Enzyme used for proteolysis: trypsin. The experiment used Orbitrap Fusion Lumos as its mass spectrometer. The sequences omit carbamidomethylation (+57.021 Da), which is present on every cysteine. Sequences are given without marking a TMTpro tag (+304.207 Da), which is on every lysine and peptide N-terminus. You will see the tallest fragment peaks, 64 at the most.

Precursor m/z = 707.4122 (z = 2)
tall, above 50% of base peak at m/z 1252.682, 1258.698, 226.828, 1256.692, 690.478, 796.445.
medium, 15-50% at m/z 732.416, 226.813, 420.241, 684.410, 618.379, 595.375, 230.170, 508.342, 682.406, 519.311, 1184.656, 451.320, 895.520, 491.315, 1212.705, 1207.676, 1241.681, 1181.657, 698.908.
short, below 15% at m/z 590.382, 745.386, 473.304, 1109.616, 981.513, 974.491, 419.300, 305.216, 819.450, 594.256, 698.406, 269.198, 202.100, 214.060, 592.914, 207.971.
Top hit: S(fo)VVNSSGK (0.90)
Mods: formylation on S1; Molecular formula: C48[13C]14H106N12[15N]4O20; Theoretical neutral mass: 1412.8120 Da; Error: -1.5 ppm; Explained intensity: 37%; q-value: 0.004; Precursor neutral mass: 1412.810 Da
Fragment matches:
ion	m/z
y5	796.45
b4	732.42
b1	420.24
b3	618.38
y3	595.38
y2	508.34
y4	682.41
b2	519.31
y1	451.32
y6	895.52
a2	491.32
prec-NH3 2+	698.91
a3	590.38
whole tag	305.22
b5	819.45
prec-H2O 2+	698.41